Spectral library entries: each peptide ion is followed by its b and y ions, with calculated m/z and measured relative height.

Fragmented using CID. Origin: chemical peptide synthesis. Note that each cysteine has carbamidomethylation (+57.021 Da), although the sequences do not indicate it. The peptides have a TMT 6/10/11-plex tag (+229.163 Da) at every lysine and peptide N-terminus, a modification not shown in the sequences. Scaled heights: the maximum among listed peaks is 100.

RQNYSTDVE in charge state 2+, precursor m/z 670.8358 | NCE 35
439.738;1 [b5^2]
490.262;2 [b6^2]
547.775;100 [b7^2]
597.309;13 [b8^2]
628.373;2 [b3]
1094.543;1 [b7]

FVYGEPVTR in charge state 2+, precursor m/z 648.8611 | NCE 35
276.167;1 [y2]
377.239;27 [b1]
472.288;85 [y4]
476.307;23 [b2]
601.330;2 [y5]
639.370;19 [b3]
658.352;9 [y6]
696.392;9 [b4]
821.415;32 [y7]
825.434;100 [b5]
920.484;31 [y8]
922.487;3 [b6]
1021.556;14 [b7]
1122.603;7 [b8]

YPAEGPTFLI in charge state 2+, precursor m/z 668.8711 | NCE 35
245.186;12 [y2]
392.254;4 [y3]
393.234;38 [b1]
561.323;17 [b3]
590.355;8 [y5]
647.376;100 [y6]
690.366;25 [b4]
747.387;8 [b5]
776.419;12 [y7]
944.509;38 [y9]
945.488;33 [b7]
1092.556;46 [b8]

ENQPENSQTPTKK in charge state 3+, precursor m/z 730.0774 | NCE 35
359.213;42 [b1]
376.276;37 [y1]
466.321;81 [y4^2]
473.256;19 [b2]
516.845;33 [y5^2]
580.874;12 [y6^2]
601.314;77 [b3]
624.390;26 [y7^2]
681.411;44 [y8^2]
698.367;26 [b4]
733.534;7 [y2]
745.933;7 [y9^2]
794.459;100 [y10^2]
827.410;33 [b5]
834.581;5 [y3]
858.488;7 [y11^2]
906.978;35 [b12^2]
915.510;33 [y12^2]
931.634;81 [y4]
941.453;23 [b6]
1028.485;12 [b7]
1032.682;14 [y5]
1156.543;7 [b8]
1160.740;5 [y6]
1247.772;2 [y7]
1257.591;7 [b9]
1455.691;2 [b11]

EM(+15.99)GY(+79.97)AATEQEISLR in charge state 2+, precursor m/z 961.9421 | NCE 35
288.203;9 [y2]
359.213;50 [b1]
375.235;34 [y3]
488.319;62 [y4]
506.248;27 [b2]
523.777;4 [y9^2]
559.296;3 [y10^2]
563.270;5 [b3]
617.362;31 [y5]
709.322;4 [y12^2]
745.420;100 [y6]
782.839;6 [y13^2]
806.299;11 [b4]
874.463;61 [y7]
877.336;24 [b5]
948.374;27 [b6]
975.511;36 [y8]
1046.548;25 [y9]
1049.421;18 [b7]
1117.585;26 [y10]
1178.464;46 [b8]
1306.522;17 [b9]
1360.614;15 [y11]
1417.636;41 [y12]
1435.565;41 [b10]
1548.649;40 [b11]
1564.671;26 [y13]
1635.681;2 [b12]
1748.765;12 [b13]